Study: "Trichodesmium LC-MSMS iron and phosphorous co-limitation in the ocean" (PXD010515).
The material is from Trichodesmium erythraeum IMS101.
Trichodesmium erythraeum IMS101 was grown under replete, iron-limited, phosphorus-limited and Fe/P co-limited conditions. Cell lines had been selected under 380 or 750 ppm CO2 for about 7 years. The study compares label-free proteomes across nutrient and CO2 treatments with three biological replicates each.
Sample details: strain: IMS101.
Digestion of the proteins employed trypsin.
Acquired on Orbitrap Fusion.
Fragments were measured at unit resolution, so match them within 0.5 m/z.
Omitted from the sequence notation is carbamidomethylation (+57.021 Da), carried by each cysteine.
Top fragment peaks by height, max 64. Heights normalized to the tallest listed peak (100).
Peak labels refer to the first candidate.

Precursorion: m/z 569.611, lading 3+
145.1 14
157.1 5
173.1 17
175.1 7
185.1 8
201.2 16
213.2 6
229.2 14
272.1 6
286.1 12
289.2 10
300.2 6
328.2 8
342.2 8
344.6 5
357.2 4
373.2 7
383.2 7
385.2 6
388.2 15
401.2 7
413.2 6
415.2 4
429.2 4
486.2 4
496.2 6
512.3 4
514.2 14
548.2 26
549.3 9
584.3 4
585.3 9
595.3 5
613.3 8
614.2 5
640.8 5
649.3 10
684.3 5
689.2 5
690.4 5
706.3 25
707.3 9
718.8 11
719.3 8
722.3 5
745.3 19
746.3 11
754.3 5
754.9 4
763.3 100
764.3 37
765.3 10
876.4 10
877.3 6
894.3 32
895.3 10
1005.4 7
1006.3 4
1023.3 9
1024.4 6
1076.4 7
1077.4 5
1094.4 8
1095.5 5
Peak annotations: 175.1 [y1 +R], 289.2 [y2 +N], 388.2 [y3 +V], 548.2 [y4 +C], 649.3 [y5 +T], 706.3 [y6 +G], 763.3 [y7 +G], 894.3 [y8 +M], 1023.3 [y9 +E], 512.3 [y9 2+], 1094.4 [y10 +A], 173.1 [b2 +TA], 286.1 [b3 +I], 385.2 [b4 +V], 514.2 [b5 +E], 613.3 [b6 +V], 684.3 [b7 +A], 157.1 [y1-H2O], 272.1 [y2-NH3], 689.2 [y6-NH3], 745.3 [y7-H2O], 876.4 [y8-H2O], 1005.4 [y9-H2O], 1076.4 [y10-H2O], 496.2 [b5-H2O], 595.3 [b6-H2O], 357.2 [a4], 585.3 [a6], 145.1 [a2 or y2 2+], 549.3 [y4 M+1], 707.3 [y6 M+1], 764.3 [y7 M+1], 895.3 [y8 M+1], 1024.4 [y9 M+1], 1095.5 [y10 M+1]
Top candidate: TAIVEVAEMGGTCVNR
Estimated probability: 0.99
Mods: only the fixed ones | Calculated mass: 1705.8127 Da | Matched intensity: 71% | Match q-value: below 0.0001 | Protein: Dihydrolipoyl dehydrogenase (Tery_3171, Q10ZM5) | Location: 32-47 | Order not fixed by the main ion series: T1-A2